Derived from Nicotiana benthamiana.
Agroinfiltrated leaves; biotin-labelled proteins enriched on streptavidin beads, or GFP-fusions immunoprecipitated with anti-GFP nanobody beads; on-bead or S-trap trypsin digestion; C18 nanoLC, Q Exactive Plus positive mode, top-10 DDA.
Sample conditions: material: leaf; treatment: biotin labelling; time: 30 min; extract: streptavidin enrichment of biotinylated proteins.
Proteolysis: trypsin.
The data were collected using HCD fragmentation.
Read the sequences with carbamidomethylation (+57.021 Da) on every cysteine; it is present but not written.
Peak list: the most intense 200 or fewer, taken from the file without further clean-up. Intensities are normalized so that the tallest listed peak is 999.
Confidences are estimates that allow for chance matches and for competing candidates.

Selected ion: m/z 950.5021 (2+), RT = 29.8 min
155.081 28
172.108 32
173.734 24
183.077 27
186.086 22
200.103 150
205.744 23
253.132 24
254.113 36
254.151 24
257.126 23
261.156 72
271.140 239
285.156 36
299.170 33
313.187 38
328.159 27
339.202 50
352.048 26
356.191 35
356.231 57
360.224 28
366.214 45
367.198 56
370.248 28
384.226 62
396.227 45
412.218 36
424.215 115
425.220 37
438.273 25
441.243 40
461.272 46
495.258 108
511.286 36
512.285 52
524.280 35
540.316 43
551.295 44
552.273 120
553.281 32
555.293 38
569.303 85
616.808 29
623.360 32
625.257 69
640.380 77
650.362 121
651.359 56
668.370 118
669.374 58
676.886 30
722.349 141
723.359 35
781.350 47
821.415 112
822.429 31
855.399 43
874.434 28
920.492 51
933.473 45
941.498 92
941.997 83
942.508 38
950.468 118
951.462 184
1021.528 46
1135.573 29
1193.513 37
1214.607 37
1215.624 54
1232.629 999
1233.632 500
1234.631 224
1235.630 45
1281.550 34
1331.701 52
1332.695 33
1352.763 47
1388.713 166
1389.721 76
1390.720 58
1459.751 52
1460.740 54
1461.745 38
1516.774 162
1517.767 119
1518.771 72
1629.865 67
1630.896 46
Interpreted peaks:
- 261.156: y2
- 360.224: y3
- 1331.701: y12
- 1388.713: y13
- 1459.751: y14
- 1516.774: y15
- 1629.865: y16
- 200.103: b2
- 271.140: b3
- 384.226: b4
- 441.243: b5
- 512.285: b6
- 569.303: b7
- 183.077: b2-NH3
- 253.132: b3-H2O
- 254.113: b3-NH3
- 366.214: b4-H2O
- 367.198: b4-NH3
- 424.215: b5-NH3
- 495.258: b6-NH3
- 551.295: b7-H2O
- 552.273: b7-NH3
- 172.108: a2
- 356.231: a4
- 941.498: prec-H2O++
- 186.086: internal GAG
- 285.156: internal AVN
- 299.170: internal LGAG
- 313.187: internal AALG
- 425.220: b5-NH3 isotope
- 553.281: b7-NH3 isotope
- 941.997: prec-H2O++ isotope
- 1332.695: y12 isotope
- 1389.721: y13 isotope
- 1390.720: y13 2nd isotope
- 1517.767: y15 isotope
- 1518.771: y15 2nd isotope
Ranking:
1. QAALGAGIP[Oxidation]NTVVCTAVNK	less likely
Measured neutral mass: 1898.990 Da